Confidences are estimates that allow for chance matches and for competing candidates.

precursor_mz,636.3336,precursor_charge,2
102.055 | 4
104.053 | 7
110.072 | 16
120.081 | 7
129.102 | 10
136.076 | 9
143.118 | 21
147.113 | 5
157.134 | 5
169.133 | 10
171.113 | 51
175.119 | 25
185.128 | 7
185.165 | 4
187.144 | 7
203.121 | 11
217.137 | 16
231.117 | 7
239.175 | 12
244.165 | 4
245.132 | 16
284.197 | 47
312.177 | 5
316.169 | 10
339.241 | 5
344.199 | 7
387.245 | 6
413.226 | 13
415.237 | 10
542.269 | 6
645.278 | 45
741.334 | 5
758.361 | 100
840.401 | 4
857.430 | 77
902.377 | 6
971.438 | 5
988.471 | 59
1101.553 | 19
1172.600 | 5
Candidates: {"VALMVLCETHR": "confident, 99%"}
Chemical formula: C54H94N16O15S2
Bonds covered: 10 of 10
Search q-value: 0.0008
Source protein: Histone-lysine N-methyltransferase EHMT2 (EHMT2, Q96KQ7)
Organism: Homo sapiens
Fragment ions:
m/z 175.12: y1
m/z 312.18: y2
m/z 413.23: y3
m/z 542.27: y4
m/z 645.28: y5
m/z 758.36: y6
m/z 857.43: y7
m/z 988.47: y8
m/z 1101.55: y9
m/z 1172.60: y10
m/z 171.11: b2
m/z 284.20: b3
m/z 415.24: b4
m/z 741.33: y6-17
m/z 840.40: y7-17
m/z 971.44: y8-17
m/z 143.12: a2
m/z 387.25: a4
m/z 157.13: int(AL-28)
m/z 185.13: int(AL)
m/z 203.12: int(MV-28)
m/z 217.14: int(LM-28)
m/z 231.12: int(MV)
m/z 245.13: int(LM)
m/z 316.17: int(ALM)
m/z 344.20: int(LMV)
m/z 102.06: imm. E
m/z 104.05: imm. M
m/z 110.07: imm. H

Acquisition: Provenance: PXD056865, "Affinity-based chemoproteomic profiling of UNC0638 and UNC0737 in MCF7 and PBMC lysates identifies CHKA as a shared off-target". Sampled organism(s): Homo sapiens. Affinity-based chemoproteomics was used to find protein targets of the G9a/GLP inhibitor UNC0638 and its inactive control UNC0737. A biotinylated UNC0638 analogue on streptavidin beads enriched binders from MCF7 or PBMC lysates pre-incubated with DMSO, UNC0638 or UNC0737 as competitors. Sample conditions: strain: MCF7; material: whole cell lysate; extract: affinity pull-down on immobilised UNC0965 (biotinylated UNC0638). The peptides come from proteins digested with trypsin. Which instrument? Q Exactive. Where isotope peaks gave a fragment's charge, it was converted to its singly charged m/z.